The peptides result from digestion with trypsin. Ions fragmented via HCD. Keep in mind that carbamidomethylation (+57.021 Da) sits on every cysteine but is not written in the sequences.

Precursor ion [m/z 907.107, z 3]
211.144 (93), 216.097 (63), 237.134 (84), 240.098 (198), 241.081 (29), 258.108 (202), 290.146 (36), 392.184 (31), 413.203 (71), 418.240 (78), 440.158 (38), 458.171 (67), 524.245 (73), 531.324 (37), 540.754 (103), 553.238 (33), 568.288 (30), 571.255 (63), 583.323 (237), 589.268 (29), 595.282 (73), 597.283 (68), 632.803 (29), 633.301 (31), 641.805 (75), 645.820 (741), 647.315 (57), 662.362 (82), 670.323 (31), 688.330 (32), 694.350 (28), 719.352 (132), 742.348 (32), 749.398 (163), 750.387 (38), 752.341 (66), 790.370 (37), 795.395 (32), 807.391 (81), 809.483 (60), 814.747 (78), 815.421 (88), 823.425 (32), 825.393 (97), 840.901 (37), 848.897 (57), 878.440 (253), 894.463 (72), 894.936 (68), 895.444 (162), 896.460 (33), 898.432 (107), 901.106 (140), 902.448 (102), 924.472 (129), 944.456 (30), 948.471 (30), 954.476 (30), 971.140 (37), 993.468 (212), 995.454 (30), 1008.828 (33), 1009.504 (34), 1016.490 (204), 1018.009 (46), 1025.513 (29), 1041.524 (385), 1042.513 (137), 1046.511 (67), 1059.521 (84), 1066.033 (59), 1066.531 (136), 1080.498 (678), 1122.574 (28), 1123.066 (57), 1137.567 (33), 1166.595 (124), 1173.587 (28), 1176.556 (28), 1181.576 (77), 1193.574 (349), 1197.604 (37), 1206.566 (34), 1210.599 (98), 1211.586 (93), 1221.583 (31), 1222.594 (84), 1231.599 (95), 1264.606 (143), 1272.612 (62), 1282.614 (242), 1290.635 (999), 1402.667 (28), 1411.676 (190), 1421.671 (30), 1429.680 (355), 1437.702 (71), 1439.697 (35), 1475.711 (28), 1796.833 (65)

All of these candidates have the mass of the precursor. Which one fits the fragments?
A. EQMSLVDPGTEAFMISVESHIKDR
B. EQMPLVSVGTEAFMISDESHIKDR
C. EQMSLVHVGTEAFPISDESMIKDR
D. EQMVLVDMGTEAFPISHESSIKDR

Answer: C
Matched b and y ions: 10 for A, 6 for B, 29 for C and 5 for D.

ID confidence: very high, 99%
Interpreted peaks:
* 211.144 = int(PI)
* 237.134 = int(VH)
* 240.098 = b2-H2O
* 241.081 = b2-NH3
* 258.108 = b2
* 290.146 = y2
* 413.203 = b7++
* 418.240 = y3
* 458.171 = b4-H2O
* 531.324 = y4
* 540.754 = y9++
* 571.255 = b5-H2O
* 589.268 = b5
* 632.803 = b12-H2O++
* 633.301 = b12-NH3++
* 641.805 = b12++
* 645.820 = y11++
* 662.362 = y5
* 670.323 = b6-H2O
* 688.330 = b6
* 719.352 = y12++
* 749.398 = y6
* 807.391 = b7-H2O
* 825.393 = b7
* 878.440 = y7
* 896.460 = a8
* 898.432 = y16++
* 901.106 = precursor-H2O+++
* 924.472 = b8
* 993.468 = y8
* 1016.490 = y18++
* 1066.033 = y19++
* 1066.531 = y19++ isotope
* 1080.498 = y9
* 1122.574 = y20++
* 1123.066 = y20++ isotope
* 1176.556 = y10-NH3
* 1193.574 = y10
* 1206.566 = b22-H2O++
* 1211.586 = b11
* 1222.594 = y22-H2O++
* 1231.599 = y22++
* 1264.606 = b12-H2O
* 1272.612 = y11-H2O
* 1282.614 = b12
* 1290.635 = y11
* 1411.676 = b13-H2O
* 1429.680 = b13
* 1437.702 = y12